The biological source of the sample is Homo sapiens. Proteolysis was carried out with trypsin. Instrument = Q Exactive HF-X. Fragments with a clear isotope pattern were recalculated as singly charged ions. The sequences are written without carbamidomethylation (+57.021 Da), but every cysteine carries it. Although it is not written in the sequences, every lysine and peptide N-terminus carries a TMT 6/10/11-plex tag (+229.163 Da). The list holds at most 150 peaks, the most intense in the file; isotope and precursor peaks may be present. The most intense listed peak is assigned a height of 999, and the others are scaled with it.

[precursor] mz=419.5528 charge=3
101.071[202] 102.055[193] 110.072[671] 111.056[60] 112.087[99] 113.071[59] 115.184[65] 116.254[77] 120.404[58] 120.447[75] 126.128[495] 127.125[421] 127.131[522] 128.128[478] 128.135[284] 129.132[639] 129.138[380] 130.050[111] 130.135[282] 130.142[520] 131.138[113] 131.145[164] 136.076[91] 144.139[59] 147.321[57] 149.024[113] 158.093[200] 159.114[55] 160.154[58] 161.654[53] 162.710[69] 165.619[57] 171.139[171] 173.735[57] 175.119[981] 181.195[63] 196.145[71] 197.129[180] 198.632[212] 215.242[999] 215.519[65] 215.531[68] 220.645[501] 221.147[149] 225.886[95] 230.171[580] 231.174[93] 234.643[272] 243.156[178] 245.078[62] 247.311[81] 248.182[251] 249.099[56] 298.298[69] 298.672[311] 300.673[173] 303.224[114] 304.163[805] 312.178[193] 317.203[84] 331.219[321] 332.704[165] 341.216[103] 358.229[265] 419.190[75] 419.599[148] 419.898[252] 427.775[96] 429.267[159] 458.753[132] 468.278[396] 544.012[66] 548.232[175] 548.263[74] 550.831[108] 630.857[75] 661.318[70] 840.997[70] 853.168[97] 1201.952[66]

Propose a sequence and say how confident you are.
- THQIEDER | 95%

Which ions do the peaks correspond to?
y_1 = 175.119, y_2 = 304.163, imm. H = 110.072, reporter ion = 129.132, cleaved tag = 230.171, reporter ion = 127.131, reporter ion = 130.142, reporter ion = 126.128, reporter ion = 128.128, reporter ion = 127.125, b_2 = 468.278, reporter ion = 129.138, b_1 = 331.219, b_3++ = 298.672, reporter ion = 128.135, reporter ion = 130.135, b_2++ = 234.643, imm. Q = 101.071, y_1-NH3 = 158.093, imm. E = 102.055, y_4 = 548.232, reporter ion = 131.145, a_1 = 303.224, reporter ion = 131.138, imm. R-NH3 = 112.087, cleaved tag iso1 = 231.174, y_5 = 661.318